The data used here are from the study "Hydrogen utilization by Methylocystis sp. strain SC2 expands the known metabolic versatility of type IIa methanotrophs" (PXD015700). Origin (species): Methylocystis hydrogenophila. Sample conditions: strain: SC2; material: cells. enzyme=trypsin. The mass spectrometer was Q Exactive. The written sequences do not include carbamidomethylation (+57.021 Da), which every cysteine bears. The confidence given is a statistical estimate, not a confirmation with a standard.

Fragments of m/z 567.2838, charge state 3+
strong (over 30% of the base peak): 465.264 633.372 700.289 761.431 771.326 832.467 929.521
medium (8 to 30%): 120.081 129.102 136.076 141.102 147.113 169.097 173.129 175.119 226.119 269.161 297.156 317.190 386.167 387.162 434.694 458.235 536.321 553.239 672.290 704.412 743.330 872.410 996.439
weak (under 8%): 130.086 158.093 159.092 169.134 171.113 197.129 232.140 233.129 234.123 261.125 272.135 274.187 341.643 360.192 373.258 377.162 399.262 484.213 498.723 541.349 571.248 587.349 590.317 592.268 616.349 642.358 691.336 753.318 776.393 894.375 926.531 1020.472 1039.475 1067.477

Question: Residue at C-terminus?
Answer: R, that is, arginine.

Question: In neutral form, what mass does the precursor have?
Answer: Result 1698.830 Da; calc: (m/z − 1.00728) × 3.

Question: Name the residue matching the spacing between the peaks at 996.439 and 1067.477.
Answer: Between the peaks lies a gap of 71.038, matching alanine (A), for which the residue mass is 71.037.

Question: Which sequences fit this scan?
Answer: DRDPSEAPAGAPYVVR 99%

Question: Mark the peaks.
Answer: imm(Y) 136.076 | internal-AP-CO 141.102 | y_1-NH3+ 158.093 | internal-AP 169.097 | y_1+ 175.119 | internal-PAG 226.119 | internal-PY-CO 233.129 | internal-PY 261.125 | b_2+ 272.135 | y_2+ 274.187 | internal-APAG 297.156 | y_5++ 317.190 | b_6-H2O++ 341.643 | internal-PYV 360.192 | y_3+ 373.258 | b_7-H2O++ 377.162 | b_7++ 386.167 | b_3+ 387.162 | b_8++ 434.694 | y_9++ 465.264 | b_4+ 484.213 | b_10++ 498.723 | y_4+ 536.321 | b_5-H2O+ 553.239 | b_5+ 571.248 | y_5-NH3+ 616.349 | y_5+ 633.372 | a_6+ 672.290 | b_6+ 700.289 | y_6+ 704.412 | a_7+ 743.330 | b_7-H2O+ 753.318 | y_7+ 761.431 | b_7+ 771.326 | y_8+ 832.467 | y_9+ 929.521 | b_10+ 996.439 | a_11+ 1039.475 | b_11+ 1067.477

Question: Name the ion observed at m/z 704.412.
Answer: m/z 704.412 = y_6+; the last 6 residues (APYVVR), charge 1+.